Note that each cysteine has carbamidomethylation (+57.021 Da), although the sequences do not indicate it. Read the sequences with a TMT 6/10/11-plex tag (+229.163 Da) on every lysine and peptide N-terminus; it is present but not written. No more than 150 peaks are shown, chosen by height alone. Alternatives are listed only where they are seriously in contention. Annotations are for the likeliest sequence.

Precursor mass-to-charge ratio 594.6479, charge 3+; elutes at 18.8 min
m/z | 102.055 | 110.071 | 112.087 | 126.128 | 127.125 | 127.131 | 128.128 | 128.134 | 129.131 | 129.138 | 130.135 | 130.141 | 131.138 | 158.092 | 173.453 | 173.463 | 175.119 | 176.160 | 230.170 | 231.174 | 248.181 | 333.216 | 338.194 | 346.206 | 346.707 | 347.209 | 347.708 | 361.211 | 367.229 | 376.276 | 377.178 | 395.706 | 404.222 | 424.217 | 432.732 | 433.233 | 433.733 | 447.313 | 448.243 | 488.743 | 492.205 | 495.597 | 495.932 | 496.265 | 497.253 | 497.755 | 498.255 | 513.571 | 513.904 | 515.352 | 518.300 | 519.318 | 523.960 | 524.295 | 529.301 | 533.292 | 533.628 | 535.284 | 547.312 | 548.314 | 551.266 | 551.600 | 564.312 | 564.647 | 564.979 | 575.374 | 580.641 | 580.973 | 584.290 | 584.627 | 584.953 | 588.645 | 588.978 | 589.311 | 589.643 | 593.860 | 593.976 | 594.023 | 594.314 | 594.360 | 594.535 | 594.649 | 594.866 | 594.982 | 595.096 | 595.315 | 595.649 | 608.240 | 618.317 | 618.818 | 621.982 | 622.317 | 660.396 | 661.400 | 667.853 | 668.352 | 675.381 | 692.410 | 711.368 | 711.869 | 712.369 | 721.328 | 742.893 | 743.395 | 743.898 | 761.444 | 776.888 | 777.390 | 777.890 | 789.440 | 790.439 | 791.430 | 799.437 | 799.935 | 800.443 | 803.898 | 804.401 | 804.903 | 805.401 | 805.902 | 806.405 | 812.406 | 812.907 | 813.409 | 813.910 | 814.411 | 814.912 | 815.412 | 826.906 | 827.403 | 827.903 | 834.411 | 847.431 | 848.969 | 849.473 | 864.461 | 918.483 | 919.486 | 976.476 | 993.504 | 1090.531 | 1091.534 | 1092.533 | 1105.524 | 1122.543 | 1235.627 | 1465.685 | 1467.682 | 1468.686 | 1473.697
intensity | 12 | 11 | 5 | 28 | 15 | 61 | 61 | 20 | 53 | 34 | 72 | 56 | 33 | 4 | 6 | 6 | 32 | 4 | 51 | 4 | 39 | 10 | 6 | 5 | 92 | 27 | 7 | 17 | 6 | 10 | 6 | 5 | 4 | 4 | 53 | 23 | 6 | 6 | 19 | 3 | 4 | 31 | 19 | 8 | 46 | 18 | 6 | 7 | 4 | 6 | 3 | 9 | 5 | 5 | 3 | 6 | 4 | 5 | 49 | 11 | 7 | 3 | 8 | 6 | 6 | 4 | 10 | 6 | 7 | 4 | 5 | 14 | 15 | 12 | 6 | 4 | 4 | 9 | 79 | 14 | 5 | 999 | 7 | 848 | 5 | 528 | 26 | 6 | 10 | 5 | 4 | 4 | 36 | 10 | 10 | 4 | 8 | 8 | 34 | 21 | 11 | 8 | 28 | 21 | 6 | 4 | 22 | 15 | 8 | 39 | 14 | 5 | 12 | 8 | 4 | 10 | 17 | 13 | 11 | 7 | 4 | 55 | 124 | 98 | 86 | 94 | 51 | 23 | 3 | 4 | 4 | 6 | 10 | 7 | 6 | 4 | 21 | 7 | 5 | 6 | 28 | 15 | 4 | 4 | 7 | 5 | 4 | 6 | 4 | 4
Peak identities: 175.12 -> y1 +R | 692.41 -> y3 +CK | 346.71 -> y3²⁺ | 404.22 -> y4²⁺ +D | 864.46 -> y5 +G | 432.73 -> y5²⁺ | 993.50 -> y6 +E | 497.25 -> y6²⁺ | 1122.54 -> y7 +E | 1235.63 -> y8 +I | 618.32 -> y8²⁺ | 667.85 -> y9²⁺ +V | 711.37 -> y10²⁺ +S | 361.21 -> b1 +M | 448.24 -> b2 +S | 547.31 -> b3 +V | 660.40 -> b4 +I | 789.44 -> b5 +E | 918.48 -> b6 +E | 1090.53 -> b8 +GD | 158.09 -> y1-NH3 | 515.35 -> y2-NH3 | 675.38 -> y3-NH3 | 338.19 -> y3-NH3²⁺ | 395.71 -> y4-NH3²⁺ | 847.43 -> y5-NH3 | 424.22 -> y5-NH3²⁺ | 976.48 -> y6-NH3 | 488.74 -> y6-NH3²⁺ | 1105.52 -> y7-NH3 | 529.30 -> b3-H2O | 333.22 -> a1 | 519.32 -> a3 | 761.44 -> a5 | 588.65 -> parent-H2O³⁺ | 594.65 -> parent³⁺ | 518.30 -> int. CK | 102.06 -> immonium E | 112.09 -> immonium R-NH3 | 230.17 -> whole tag | 126.13 -> tag reporter | 127.13 -> tag reporter | 127.13 -> tag reporter | 128.13 -> tag reporter | 128.13 -> tag reporter | 129.13 -> tag reporter | 129.14 -> tag reporter | 130.14 -> tag reporter | 130.14 -> tag reporter | 131.14 -> tag reporter | 231.17 -> whole tag+i | 347.21 -> y3²⁺+i | 347.71 -> y3²⁺+2i | 433.23 -> y5²⁺+i | 433.73 -> y5²⁺+2i | 497.76 -> y6²⁺+i | 498.26 -> y6²⁺+2i | 548.31 -> b3+i | 588.98 -> parent-H2O³⁺+i | 589.31 -> parent-H2O³⁺+2i | 589.64 -> parent-H2O³⁺+3i | 594.98 -> parent³⁺+i | 595.32 -> parent³⁺+2i | 595.65 -> parent³⁺+3i | 618.82 -> y8²⁺+i | 661.40 -> b4+i | 668.35 -> y9²⁺+i | 711.87 -> y10²⁺+i | 712.37 -> y10²⁺+2i | 790.44 -> b5+i | 919.49 -> b6+i | 1091.53 -> b8+i | 1092.53 -> b8+2i
Possible peptides:
1. MSVIEEGDCKR - near certain, 99%
Elemental formula: C68[13C]8H130N18[15N]2O24S2
Calculated monoisotopic mass: 1780.9217 Da
Organism: Homo sapiens
Observed mass: 1780.922 Da

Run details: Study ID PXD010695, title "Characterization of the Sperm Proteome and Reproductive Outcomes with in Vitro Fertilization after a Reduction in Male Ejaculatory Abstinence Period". The sample originates from Homo sapiens. The sample: material: sperm from semen; clinical group: normal. The proteins underwent trypsin digestion. Instrument used: Orbitrap Fusion. Fragmentation used: HCD.